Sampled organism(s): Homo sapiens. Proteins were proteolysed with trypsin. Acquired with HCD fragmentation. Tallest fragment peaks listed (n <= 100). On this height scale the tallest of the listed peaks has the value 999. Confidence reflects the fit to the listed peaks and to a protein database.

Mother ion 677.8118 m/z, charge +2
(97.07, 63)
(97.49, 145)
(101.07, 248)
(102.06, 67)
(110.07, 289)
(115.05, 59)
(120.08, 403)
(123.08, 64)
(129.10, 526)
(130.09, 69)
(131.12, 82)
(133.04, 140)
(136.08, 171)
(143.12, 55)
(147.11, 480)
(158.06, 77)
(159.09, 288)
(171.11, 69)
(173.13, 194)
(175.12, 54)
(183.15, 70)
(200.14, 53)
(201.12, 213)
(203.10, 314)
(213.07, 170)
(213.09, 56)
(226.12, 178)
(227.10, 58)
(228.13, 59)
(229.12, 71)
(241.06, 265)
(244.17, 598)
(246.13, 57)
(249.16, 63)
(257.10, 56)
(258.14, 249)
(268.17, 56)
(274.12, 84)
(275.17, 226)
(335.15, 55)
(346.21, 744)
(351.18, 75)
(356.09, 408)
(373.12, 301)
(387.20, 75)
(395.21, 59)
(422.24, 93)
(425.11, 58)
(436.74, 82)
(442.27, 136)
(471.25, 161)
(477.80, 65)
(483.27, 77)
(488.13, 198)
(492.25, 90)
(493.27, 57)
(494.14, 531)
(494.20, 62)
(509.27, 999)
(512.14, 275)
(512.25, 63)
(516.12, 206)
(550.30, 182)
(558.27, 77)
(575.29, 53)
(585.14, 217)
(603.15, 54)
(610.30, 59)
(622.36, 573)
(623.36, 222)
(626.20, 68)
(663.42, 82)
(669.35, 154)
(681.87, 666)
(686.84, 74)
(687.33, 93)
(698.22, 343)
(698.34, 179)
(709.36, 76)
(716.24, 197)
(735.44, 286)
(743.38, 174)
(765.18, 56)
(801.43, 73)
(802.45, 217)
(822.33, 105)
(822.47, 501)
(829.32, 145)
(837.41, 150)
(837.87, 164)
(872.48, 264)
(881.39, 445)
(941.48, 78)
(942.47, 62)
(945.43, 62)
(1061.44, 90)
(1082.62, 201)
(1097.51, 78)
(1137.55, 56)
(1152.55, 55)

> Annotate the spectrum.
[(147.11, "y1 +K"), (275.17, "y2 +Q"), (346.21, "y3 +A"), (509.27, "y4 +Y"), (622.36, "y5 +L"), (735.44, "y6 +L"), (822.47, "y7 +S"), (373.12, "b3 +C(cam)PD"), (129.10, "y1-H2O"), (130.09, "y1-NH3"), (258.14, "y2-NH3"), (133.04, "a1"), (101.07, "imm Q"), (136.08, "imm Y")]

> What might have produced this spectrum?
C(cam)PDC(cam)SLLYAQK (99%)

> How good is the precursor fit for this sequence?
The theoretical value, m/z 677.8101, yields a relative error of +2.5 ppm.

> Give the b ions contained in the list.
b3.

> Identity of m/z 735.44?
The m/z 735.44 peak is y6, meaning the last 6 residues (LLYAQK), charge 1+.

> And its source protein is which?
Zinc finger protein 532 (ZNF532, Q9HCE3), residues 938 to 948.